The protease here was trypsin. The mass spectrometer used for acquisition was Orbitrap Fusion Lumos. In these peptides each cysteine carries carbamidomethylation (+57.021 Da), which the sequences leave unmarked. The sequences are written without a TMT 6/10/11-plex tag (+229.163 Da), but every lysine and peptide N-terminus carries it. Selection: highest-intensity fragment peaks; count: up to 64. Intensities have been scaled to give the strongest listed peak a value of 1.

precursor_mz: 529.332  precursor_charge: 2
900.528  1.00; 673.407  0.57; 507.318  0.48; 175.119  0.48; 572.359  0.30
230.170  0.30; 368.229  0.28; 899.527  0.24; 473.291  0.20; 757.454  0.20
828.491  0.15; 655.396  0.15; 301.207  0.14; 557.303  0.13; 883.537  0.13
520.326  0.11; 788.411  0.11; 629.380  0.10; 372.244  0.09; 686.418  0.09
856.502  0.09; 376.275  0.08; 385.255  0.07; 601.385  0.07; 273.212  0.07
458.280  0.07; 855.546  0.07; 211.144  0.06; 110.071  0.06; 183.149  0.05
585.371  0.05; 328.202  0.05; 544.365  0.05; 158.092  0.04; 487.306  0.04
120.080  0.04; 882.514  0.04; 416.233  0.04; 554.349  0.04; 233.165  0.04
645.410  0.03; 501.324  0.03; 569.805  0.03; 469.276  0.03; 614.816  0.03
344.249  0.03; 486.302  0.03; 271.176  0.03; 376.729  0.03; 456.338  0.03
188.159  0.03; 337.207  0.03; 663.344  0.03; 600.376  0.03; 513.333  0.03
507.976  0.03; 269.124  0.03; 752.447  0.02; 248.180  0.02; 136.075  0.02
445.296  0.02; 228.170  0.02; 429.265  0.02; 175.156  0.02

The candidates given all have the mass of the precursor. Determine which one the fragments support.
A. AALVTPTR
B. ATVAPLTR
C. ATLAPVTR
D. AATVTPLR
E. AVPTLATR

The answer is AATVTPLR, option D.

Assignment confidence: high, 99%
Fragment annotation: 673.407: b5 | 175.119: y1 | 572.359: b4 | 230.170: whole tag | 368.229: y3-NH3 | 473.291: b3 | 757.454: y7 | 655.396: b5-H2O | 301.207: b1 | 883.537: b7 | 520.326: precursor-H2O++ | 372.244: b2 | 686.418: y6 | 385.255: y3 | 273.212: a1 | 855.546: a7 | 211.144: internal PL | 183.149: internal PL-CO | 585.371: y5 | 544.365: a4 | 158.092: y1-NH3 | 554.349: b4-H2O | 645.410: a5 | 469.276: y4-NH3 | 344.249: a2 | 486.302: y4 | 271.176: y2-NH3 | 752.447: b6-H2O | 445.296: a3